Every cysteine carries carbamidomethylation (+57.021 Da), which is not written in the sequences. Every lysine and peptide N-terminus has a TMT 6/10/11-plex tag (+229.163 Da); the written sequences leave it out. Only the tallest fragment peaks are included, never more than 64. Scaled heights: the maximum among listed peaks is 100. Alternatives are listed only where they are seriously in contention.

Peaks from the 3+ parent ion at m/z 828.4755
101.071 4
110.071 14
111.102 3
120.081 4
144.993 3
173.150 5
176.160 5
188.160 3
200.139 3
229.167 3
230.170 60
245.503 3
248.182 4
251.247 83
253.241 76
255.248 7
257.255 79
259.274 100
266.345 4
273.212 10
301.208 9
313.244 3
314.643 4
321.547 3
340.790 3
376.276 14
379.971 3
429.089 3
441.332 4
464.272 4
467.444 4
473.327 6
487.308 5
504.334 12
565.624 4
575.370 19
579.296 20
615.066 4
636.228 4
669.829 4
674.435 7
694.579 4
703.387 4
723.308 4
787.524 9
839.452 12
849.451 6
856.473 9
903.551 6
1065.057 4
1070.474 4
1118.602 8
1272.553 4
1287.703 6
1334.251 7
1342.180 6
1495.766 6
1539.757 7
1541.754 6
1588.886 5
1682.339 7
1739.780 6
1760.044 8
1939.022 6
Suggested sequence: AYDLFKEQQDLVAQK
Confidence: 0.99
Alternatives: nothing close
Theoretical neutral mass: 2482.4040 Da | Matched intensity: 26% | Bonds covered: 10 of 14 | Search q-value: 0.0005 | Protein match: CCDC81 HU domain-containing protein (MGAL_10B040399, A0A8B6F3E2) | Location: 578-592 | Taxon: Mytilus galloprovincialis | Observed mass: 2482.405 Da
Fragment matches: Q immonium at 101.071 | F immonium at 120.081 | cleaved tag at 230.170 | a1 at 273.212 | b1 at 301.208 | y1 at 376.276 | b2 at 464.272 | y2-17 at 487.308 | y2 at 504.334 | y3 at 575.370 | b3 at 579.296 | y4 at 674.435 | y5 at 787.524 | b5 at 839.452 | y9 at 1287.703

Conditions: The sample was taken from Mytilus galloprovincialis. Protease: trypsin. The experiment used LTQ Orbitrap Elite as its mass spectrometer.